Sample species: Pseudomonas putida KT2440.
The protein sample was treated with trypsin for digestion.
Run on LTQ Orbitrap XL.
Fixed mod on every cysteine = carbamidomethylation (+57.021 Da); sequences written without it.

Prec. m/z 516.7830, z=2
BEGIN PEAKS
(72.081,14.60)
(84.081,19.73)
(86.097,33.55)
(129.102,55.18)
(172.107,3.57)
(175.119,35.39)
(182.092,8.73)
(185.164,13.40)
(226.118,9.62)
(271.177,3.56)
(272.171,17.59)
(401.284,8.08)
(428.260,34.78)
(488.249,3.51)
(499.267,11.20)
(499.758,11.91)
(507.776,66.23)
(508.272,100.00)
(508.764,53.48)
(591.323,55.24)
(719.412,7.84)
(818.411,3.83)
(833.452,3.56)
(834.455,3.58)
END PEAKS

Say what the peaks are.
y1 at 175.119 | y2 at 272.171 | y4 at 428.260 | y5 at 591.323 | y6 at 719.412 | y7 at 833.452 | b2-H2O at 182.092 | a2 at 172.107 | p-H2O^2 at 507.776 | p-NH3^2 at 508.272 | imm V at 72.081 | imm K-NH3 at 84.081 | y7+i at 834.455

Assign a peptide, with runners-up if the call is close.
QANKYGVPR (prob. 99%)

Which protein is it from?
Elongation factor G 1 (fusA, Q88QN8), residues 129 to 137.

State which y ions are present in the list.
y1, y2, y4, y5, y6 and y7.